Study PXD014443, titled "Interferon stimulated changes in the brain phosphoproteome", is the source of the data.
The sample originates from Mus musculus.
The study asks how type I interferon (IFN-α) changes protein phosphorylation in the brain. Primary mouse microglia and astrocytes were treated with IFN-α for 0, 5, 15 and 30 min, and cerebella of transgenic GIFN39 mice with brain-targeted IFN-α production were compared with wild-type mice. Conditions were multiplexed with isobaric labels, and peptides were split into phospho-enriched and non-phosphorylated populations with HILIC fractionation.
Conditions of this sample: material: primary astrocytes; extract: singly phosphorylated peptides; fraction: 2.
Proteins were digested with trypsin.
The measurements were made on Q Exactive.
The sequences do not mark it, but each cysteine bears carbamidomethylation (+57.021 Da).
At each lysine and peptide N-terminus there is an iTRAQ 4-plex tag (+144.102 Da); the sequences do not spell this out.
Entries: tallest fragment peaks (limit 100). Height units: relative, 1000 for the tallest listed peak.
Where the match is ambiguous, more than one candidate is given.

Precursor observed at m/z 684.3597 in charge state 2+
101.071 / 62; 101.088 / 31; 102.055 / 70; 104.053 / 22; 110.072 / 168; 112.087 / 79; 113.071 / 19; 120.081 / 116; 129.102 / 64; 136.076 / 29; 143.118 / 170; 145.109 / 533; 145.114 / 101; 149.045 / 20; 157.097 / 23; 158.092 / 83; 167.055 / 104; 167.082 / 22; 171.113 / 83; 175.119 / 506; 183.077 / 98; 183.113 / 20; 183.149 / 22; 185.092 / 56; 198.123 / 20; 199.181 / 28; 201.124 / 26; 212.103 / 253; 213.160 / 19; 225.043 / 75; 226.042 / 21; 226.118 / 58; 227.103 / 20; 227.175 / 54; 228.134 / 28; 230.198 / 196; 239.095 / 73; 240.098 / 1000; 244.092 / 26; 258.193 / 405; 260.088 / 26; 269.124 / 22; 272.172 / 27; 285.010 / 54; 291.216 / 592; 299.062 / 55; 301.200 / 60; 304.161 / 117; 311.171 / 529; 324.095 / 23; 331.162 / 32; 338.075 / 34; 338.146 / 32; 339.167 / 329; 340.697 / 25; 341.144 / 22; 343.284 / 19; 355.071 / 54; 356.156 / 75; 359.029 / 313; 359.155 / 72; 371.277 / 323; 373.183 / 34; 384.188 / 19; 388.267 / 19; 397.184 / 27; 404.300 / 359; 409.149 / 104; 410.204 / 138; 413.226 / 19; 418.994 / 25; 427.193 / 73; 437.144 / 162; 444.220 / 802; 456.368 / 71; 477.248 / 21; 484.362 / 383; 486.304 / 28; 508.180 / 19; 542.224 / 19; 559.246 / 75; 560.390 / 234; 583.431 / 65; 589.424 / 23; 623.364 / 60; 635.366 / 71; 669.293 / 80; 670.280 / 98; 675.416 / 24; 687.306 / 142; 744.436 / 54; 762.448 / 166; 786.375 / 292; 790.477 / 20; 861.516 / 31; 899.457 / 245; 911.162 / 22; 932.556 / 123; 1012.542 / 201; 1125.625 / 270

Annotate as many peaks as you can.
  175.119 y1 +R
  304.161 y2 +E
  258.193 b1 +L
  371.277 b2 +L
  484.362 b3 +L
  583.431 b4 +V
  158.092 y1-NH3
  373.183 y3-H3PO4
  444.220 y4-H3PO4
  559.246 y5-H3PO4
  687.306 y6-H3PO4
  786.375 y7-H3PO4
  899.457 y8-H3PO4
  1012.542 y9-H3PO4
  230.198 a1
  343.284 a2
  456.368 a3
  635.366 p-H3PO4^2
  101.071 immonium Q
  102.055 immonium E
  112.087 immonium R-NH3
  145.109 whole tag

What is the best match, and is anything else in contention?
LLLVQDAS(+79.97)ER, 0.99

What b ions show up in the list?
b1, b2, b3 and b4.

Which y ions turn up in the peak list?
y1 and y2.

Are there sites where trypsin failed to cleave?
The peptide contains none.

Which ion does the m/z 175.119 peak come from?
m/z 175.119 is identified as y1, representing the last residue (R), charge 1+.